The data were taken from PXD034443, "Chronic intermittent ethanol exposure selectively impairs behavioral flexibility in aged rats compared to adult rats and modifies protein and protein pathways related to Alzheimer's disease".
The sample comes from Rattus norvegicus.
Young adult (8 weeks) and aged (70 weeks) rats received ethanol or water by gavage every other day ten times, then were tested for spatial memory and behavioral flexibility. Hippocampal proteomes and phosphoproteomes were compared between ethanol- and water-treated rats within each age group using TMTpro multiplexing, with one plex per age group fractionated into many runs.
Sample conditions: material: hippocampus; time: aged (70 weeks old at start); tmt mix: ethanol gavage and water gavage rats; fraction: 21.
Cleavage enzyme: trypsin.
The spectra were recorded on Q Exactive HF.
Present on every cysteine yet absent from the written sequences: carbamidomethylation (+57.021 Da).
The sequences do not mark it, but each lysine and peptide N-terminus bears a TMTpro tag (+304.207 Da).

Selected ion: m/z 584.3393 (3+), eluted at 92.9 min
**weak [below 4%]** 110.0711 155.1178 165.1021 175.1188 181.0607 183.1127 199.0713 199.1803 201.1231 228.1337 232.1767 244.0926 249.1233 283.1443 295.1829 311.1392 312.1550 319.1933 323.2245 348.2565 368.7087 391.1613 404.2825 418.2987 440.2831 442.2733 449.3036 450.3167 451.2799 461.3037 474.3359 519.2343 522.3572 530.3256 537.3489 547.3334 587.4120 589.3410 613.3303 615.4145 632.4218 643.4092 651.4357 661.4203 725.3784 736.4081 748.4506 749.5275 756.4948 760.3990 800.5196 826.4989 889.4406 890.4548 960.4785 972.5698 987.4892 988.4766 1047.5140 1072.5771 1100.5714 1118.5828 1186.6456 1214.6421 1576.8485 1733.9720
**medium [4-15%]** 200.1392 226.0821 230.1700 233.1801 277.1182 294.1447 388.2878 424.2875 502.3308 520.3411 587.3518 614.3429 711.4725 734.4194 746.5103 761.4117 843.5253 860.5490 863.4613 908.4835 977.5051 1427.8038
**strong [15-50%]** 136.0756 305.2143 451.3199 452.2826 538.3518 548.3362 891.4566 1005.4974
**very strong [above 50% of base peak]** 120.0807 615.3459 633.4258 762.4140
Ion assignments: y1 (451.3199); y2 (520.3411); y3 (633.4258); y4 (746.5103); y5 (860.5490); b1 (452.2826); b2 (615.3459); b3 (762.4140); b4 (891.4566); b5 (1005.4974); b6 (1118.5828); y2-H2O (502.3308); y3-H2O (615.4145); y5-NH3 (843.5253); y6-NH3 (972.5698); b5-H2O (987.4892); b5-NH3 (988.4766); b6-H2O (1100.5714); b7-NH3 (1214.6421); a1 (424.2875); a2 (587.3518); a3 (734.4194); a4 (863.4613); a5 (977.5051); int(LS[-18.0106]-CO) (155.1178); int(LS[-18.0106]-H2O) (165.1021); int(LS[-18.0106]) (183.1127); int(NL-CO) (200.1392); int(EN-H2O) (226.0821); int(NL) (228.1337); int(EN) (244.0926); int(FE-CO) (249.1233); int(FE) (277.1182); int(YF-CO) (283.1443); int(YF) (311.1392); int(FEN) (391.1613); F immonium (120.0807); Y immonium (136.0756); whole tag (305.2143)
Hits:
#1 FYFENLLS[-18.0106]K (confidence 0.90)
PTMs: dehydration on S8
Formula: C73[13C]14H129N13[15N]4O20
Precursor error: +0.6 ppm
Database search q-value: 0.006
Measured neutral mass: 1749.996 Da
Order not fixed by the main ion series: none